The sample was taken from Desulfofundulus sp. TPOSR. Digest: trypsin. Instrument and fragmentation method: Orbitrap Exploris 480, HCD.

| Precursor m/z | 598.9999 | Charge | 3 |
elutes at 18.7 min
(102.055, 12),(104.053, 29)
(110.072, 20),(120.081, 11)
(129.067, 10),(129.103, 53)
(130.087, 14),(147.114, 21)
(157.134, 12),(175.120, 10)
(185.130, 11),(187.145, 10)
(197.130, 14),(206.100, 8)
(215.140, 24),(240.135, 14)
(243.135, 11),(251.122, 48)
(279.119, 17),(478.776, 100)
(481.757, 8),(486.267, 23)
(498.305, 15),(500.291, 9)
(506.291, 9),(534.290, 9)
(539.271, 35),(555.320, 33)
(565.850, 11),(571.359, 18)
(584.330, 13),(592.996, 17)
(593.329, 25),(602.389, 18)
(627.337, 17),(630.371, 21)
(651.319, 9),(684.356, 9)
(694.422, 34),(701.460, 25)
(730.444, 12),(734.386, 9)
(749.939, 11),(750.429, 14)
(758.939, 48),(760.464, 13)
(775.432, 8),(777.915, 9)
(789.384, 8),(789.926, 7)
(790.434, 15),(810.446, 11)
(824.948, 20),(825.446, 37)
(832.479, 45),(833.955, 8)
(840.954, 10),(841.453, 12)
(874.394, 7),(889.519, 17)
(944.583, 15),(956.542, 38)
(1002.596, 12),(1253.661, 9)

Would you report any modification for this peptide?
No, nothing to report.

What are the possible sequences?
MFEKEKLESIRVSAK
Confidence in the match: 99%
Could also be: n/a

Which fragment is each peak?
* 102.055 = imm E
* 104.053 = imm M
* 120.081 = imm F
* 129.103 = y1-H2O
* 130.087 = y1-NH3
* 147.114 = y1
* 251.122 = a2
* 279.119 = b2
* 486.267 = internal ESIR
* 555.320 = y14³⁺
* 565.850 = y10²⁺
* 592.996 = precursor-H2O³⁺
* 593.329 = precursor-NH3³⁺
* 630.371 = y11²⁺
* 694.422 = y12²⁺
* 749.939 = y13-H2O²⁺
* 750.429 = y13-NH3²⁺
* 758.939 = y13²⁺
* 760.464 = y7
* 824.948 = b14²⁺
* 825.446 = b14²⁺ isotope
* 832.479 = y14²⁺
* 889.519 = y8
* 1002.596 = y9